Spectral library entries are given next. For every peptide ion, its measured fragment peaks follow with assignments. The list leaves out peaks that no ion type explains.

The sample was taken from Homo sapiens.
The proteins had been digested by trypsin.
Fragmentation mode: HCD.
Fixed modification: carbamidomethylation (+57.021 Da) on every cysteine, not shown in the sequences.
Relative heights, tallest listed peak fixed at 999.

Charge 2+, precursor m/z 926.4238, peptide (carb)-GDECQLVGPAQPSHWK
{"mz": 133.0429, "i": 56} (C(cam) immonium)
{"mz": 216.0615, "i": 105} (b2)
{"mz": 245.0767, "i": 50} (DE internal)
{"mz": 289.0966, "i": 414} (CQ internal)
{"mz": 297.1557, "i": 52} (PAQ internal)
{"mz": 304.1402, "i": 44} (PSH-18 internal)
{"mz": 317.1092, "i": 51} (a3)
{"mz": 322.1514, "i": 74} (PSH internal)
{"mz": 324.1448, "i": 62} (HW internal)
{"mz": 327.0939, "i": 37} (b3-18)
{"mz": 333.1925, "i": 109} (y2)
{"mz": 345.1040, "i": 430} (b3)
{"mz": 354.1756, "i": 46} (GPAQ internal)
{"mz": 400.1291, "i": 67} (ECQ-18 internal)
{"mz": 402.1802, "i": 101} (CQL internal)
{"mz": 405.1081, "i": 55} (DEC internal)
{"mz": 418.1382, "i": 57} (ECQ internal)
{"mz": 470.2510, "i": 150} (y3)
{"mz": 505.1345, "i": 266} (b4)
{"mz": 508.2292, "i": 69} (PSHW internal)
{"mz": 533.1663, "i": 50} (DECQ internal)
{"mz": 615.1858, "i": 42} (b5-18)
{"mz": 616.1655, "i": 45} (b5-17)
{"mz": 633.1931, "i": 200} (b5)
{"mz": 636.3250, "i": 36} (y5-18)
{"mz": 654.3353, "i": 687} (y5)
{"mz": 728.2635, "i": 35} (b6-18)
{"mz": 729.2517, "i": 75} (b6-17)
{"mz": 746.2776, "i": 211} (b6)
{"mz": 764.3859, "i": 44} (y6-18)
{"mz": 765.3676, "i": 121} (y6-17)
{"mz": 853.4311, "i": 63} (y7)
{"mz": 950.4852, "i": 278} (y8)
{"mz": 989.4964, "i": 50} (y9-18)
{"mz": 1007.5057, "i": 999} (y9)
{"mz": 1106.5735, "i": 360} (y10)
{"mz": 1219.6578, "i": 186} (y11)
{"mz": 1330.6937, "i": 51} (y12-17)
Certainty: firm, 99%

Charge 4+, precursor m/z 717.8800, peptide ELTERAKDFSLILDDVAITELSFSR
{"mz": 102.0555, "i": 218} (a1)
{"mz": 120.0812, "i": 677} (F immonium)
{"mz": 157.1339, "i": 241} (AI-28 internal)
{"mz": 158.0925, "i": 94} (y1-17)
{"mz": 173.1287, "i": 158} (SL-28 internal)
{"mz": 175.1193, "i": 350} (y1)
{"mz": 183.1134, "i": 102} (SL-18 internal)
{"mz": 185.1288, "i": 218} (AI internal)
{"mz": 187.1079, "i": 122} (DV-28 internal)
{"mz": 199.1806, "i": 153} (LI-28 internal)
{"mz": 201.1236, "i": 774} (SL internal)
{"mz": 203.1031, "i": 142} (TE-28 internal)
{"mz": 207.1123, "i": 95} (FS-28 internal)
{"mz": 213.0870, "i": 80} (TE-18 internal)
{"mz": 215.1047, "i": 90} (DV internal)
{"mz": 215.1392, "i": 355} (a2)
{"mz": 225.1235, "i": 80} (b2-18)
{"mz": 227.1761, "i": 119} (LI internal)
{"mz": 229.1183, "i": 252} (LD internal)
{"mz": 231.0969, "i": 222} (TE internal)
{"mz": 235.1075, "i": 126} (FS internal)
{"mz": 243.1342, "i": 125} (b2)
{"mz": 245.1256, "i": 137} (y2-17)
{"mz": 262.1516, "i": 150} (y2)
{"mz": 326.1695, "i": 84} (b3-18)
{"mz": 344.1452, "i": 179} (LDD internal)
{"mz": 409.2185, "i": 254} (y3)
{"mz": 496.2516, "i": 720} (y4)
{"mz": 609.3355, "i": 773} (y5)
{"mz": 629.3243, "i": 82} (b5)
{"mz": 636.8328, "i": 93} (b11-18(2+))
{"mz": 645.8420, "i": 84} (b11(2+))
{"mz": 693.3796, "i": 141} (b12-18(2+))
{"mz": 700.3577, "i": 95} (b6)
{"mz": 702.3796, "i": 175} (b12(2+))
{"mz": 720.3657, "i": 94} (y6-18)
{"mz": 738.3785, "i": 490} (y6)
{"mz": 816.4364, "i": 94} (b14(2+))
{"mz": 821.4197, "i": 89} (y7-18)
{"mz": 839.4254, "i": 999} (y7)
{"mz": 865.4424, "i": 81} (b15-17(2+))
{"mz": 873.9496, "i": 433} (b15(2+))
{"mz": 943.4879, "i": 145} (b8)
{"mz": 952.5104, "i": 272} (y8)
{"mz": 1023.5436, "i": 166} (y9)
Certainty: firm, 99%

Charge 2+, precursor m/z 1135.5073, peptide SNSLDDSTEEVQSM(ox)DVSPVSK
{"mz": 129.1028, "i": 49} (y1-18)
{"mz": 147.1133, "i": 46} (y1)
{"mz": 201.1243, "i": 43} (SL internal)
{"mz": 202.0831, "i": 195} (b2)
{"mz": 216.1352, "i": 41} (y2-18)
{"mz": 234.1459, "i": 378} (y2)
{"mz": 271.1049, "i": 262} (b3-18)
{"mz": 272.0874, "i": 45} (b3-17)
{"mz": 284.1621, "i": 39} (VSP internal)
{"mz": 289.1152, "i": 251} (b3)
{"mz": 357.1783, "i": 88} (EVQ internal)
{"mz": 384.1893, "i": 85} (b4-18)
{"mz": 430.2673, "i": 999} (y4)
{"mz": 431.1804, "i": 86} (SLDD internal)
{"mz": 499.2878, "i": 76} (y5-18)
{"mz": 500.2032, "i": 106} (b5-17)
{"mz": 517.2280, "i": 105} (b5)
{"mz": 517.2990, "i": 865} (y5)
{"mz": 616.3669, "i": 154} (y6)
{"mz": 632.2591, "i": 41} (b6)
{"mz": 702.2589, "i": 49} (b7-17)
{"mz": 731.3976, "i": 209} (y7)
{"mz": 878.4312, "i": 117} (y8)
{"mz": 901.4649, "i": 149} (y9-64)
{"mz": 931.3763, "i": 36} (b9-18)
{"mz": 932.3644, "i": 47} (b9-17)
{"mz": 965.4687, "i": 442} (y9)
{"mz": 1029.5261, "i": 140} (y10-64)
{"mz": 1061.4058, "i": 47} (b10-17)
{"mz": 1075.5111, "i": 79} (y10-18)
{"mz": 1076.4908, "i": 210} (y10-17)
{"mz": 1078.4281, "i": 39} (b10)
{"mz": 1093.5287, "i": 483} (y10)
{"mz": 1128.5923, "i": 96} (y11-64)
{"mz": 1159.4696, "i": 41} (b11-18)
{"mz": 1160.4701, "i": 48} (b11-17)
{"mz": 1177.4796, "i": 34} (b11)
{"mz": 1178.4840, "i": 41} (b11 13C)
{"mz": 1192.5869, "i": 249} (y11)
{"mz": 1257.6417, "i": 84} (y12-64)
{"mz": 1321.6299, "i": 218} (y12)
{"mz": 1386.6859, "i": 38} (y13-64)
{"mz": 1450.6716, "i": 174} (y13)
{"mz": 1551.7307, "i": 107} (y14)
{"mz": 1638.7333, "i": 102} (y15)
{"mz": 1753.7834, "i": 42} (y16)
{"mz": 1868.8087, "i": 52} (y17)
Certainty: firm, 99%